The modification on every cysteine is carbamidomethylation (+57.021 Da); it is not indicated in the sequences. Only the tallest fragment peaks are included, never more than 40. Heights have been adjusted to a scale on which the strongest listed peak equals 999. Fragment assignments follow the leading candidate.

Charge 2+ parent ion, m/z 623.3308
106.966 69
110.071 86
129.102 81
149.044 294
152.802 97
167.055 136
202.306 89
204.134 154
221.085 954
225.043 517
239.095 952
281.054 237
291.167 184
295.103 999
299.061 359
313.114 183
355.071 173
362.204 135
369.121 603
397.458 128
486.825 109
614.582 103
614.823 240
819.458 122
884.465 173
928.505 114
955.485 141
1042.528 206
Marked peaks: y2 (204.134), y3 (291.167), y4 (362.204), b9 (884.465), b10 (955.485), b11 (1042.528), y1-H2O (129.102), prec-NH3 2+ (614.823)
Proposed sequence: RLESGAQAAASGK (0.90)
Modifications: none; Theoretical neutral mass: 1244.6473 Da; Explained intensity: 17%; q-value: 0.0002; Protein's organism: Vibrio cholerae; Observed mass: 1244.647 Da; Residues the ladder does not order: R1-A9, G12-K13

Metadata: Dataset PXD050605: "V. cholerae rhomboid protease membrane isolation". Sample species: Vibrio cholerae O1 biovar El Tor str. N16961. Recorded for this sample: strain: N16961; material: membrane fraction; fraction: gel band 10. Digestion protease: trypsin. Instrument: Orbitrap Fusion Lumos.